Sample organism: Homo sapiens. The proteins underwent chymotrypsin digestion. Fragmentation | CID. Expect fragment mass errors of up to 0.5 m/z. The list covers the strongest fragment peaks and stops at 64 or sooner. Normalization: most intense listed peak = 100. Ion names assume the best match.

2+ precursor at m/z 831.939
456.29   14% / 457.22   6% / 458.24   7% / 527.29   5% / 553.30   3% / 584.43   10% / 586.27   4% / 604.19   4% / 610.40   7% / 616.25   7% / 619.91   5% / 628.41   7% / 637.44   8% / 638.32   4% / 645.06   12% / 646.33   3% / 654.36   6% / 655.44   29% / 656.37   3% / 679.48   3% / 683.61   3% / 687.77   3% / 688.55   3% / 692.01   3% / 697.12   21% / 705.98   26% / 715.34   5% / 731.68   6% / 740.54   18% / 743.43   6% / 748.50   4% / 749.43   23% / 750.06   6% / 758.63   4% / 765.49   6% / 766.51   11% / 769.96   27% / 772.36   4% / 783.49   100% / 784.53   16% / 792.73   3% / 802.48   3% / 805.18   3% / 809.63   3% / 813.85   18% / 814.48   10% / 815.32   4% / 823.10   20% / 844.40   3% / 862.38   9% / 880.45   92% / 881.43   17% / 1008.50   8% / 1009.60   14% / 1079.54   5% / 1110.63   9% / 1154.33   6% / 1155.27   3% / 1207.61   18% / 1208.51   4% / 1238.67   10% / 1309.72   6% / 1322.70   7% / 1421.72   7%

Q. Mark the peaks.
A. y5 (553.30); y6 (654.36); y8 (880.45); y9 (1008.50); y10 (1079.54); y11 (1207.61); y12 (1322.70); y13 (1421.72); b4 (456.29); b5 (584.43); b6 (655.44); b9 (1009.60); b10 (1110.63); b11 (1238.67); b12 (1309.72); b13^2+ (705.98); b14^2+ (749.43); y8-H2O (862.38); b6-H2O (637.44); b7-H2O (765.49); b7-NH3 (766.51); b7 or y7 (783.49); p-H2O^2+ (823.10); b6 isotope (656.37); y8 isotope (881.43); y11 isotope (1208.51)

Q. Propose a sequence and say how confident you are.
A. KIVDKAQPETQATSF (very strong, 99%)

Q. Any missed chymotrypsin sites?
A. None.

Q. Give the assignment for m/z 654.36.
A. Peak at m/z 654.36, assigned y6: the last 6 residues (TQATSF), charge 1+.

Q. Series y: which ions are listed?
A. y5, y6, y8, y9, y10, y11, y12 and y13.